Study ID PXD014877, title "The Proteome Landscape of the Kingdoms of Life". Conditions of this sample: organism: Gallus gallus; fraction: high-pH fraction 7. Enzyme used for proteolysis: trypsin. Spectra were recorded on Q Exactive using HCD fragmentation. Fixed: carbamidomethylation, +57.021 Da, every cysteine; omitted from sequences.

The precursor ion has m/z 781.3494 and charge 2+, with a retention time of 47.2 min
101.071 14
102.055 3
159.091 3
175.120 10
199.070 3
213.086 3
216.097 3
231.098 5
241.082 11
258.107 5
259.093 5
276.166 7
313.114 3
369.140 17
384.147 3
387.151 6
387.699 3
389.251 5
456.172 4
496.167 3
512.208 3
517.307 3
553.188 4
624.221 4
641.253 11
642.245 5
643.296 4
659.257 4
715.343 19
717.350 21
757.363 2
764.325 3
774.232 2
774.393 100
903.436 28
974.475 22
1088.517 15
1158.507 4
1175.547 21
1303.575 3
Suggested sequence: EEQSNAEPCQLTR
Chance of being right: 99%
Elemental formula: C61H100N20O26S
Theoretical neutral mass: 1560.6838 Da
Explained intensity: 78%
Backbone bonds with an ion: 10 of 12
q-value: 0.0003
Source protein: Oxysterol-binding protein (OSBPL11, A0A8V0ZEV4)
Residues: 311-323
Taxon: Gallus gallus
Neutral mass: 1560.684 Da
Order taken from the database: P8-C9
Assignments:
- 774.393: y6
- 903.436: y7
- 974.475: y8
- 1175.547: y10
- 369.140: b3-H2O
- 1088.517: y9
- 101.071: Q immonium
- 641.253: b6-H2O
- 241.082: b2-H2O
- 175.120: y1
- 276.166: y2
- 387.151: b3
- 231.098: a2
- 259.093: b2
- 389.251: y3
- 258.107: EQ internal
- 456.172: b4-H2O
- 643.296: y11-H2O(2+)
- 659.257: b6
- 102.055: a1
- 387.699: y6(2+)
- 517.307: y4
- 216.097: QS internal
- 757.363: y6-NH3